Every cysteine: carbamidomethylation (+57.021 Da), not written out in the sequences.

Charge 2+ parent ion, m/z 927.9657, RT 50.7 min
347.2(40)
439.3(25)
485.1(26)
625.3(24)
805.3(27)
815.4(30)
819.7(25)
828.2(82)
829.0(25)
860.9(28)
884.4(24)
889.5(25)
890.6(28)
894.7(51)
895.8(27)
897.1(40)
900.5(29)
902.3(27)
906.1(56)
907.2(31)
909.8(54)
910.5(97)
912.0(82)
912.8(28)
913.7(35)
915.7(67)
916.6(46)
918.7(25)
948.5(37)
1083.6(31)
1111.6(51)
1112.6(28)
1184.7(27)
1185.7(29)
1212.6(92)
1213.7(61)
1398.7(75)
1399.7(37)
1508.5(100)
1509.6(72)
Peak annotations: {"y3 +TVK": 347.2, "y9": 948.5, "y10 +Y": 1111.6, "y11 +T": 1212.6, "y12 +W": 1398.7, "y16++": 828.2, "b15": 1508.5, "b6-H2O": 439.3, "b7-H2O": 625.3, "b9-H2O": 889.5, "precursor-H2O++": 918.7, "y10 13C": 1112.6, "y11 13C": 1213.7, "y12 13C": 1399.7, "b15 13C": 1509.6}
Top candidate: TVAGGAWTYNTTS(fo)AVTVK (15%); alternatively TVAGGAWTYNT(fo)TSAVTVK (10%); alternatively TVAGGAWTYNTT(fo)SAVTVK (10%)

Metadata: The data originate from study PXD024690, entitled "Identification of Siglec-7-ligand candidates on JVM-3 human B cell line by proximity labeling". Derived from Homo sapiens. Sample details: strain: JVM-3; material: cells; treatment: Siglec-7-Fc bait; extract: streptavidin pull-down of proximity-biotinylated proteins. Proteins were digested with trypsin. Fragmentation: CID; instrument: LTQ Orbitrap Elite. Fragment m/z values are accurate only to about 0.5.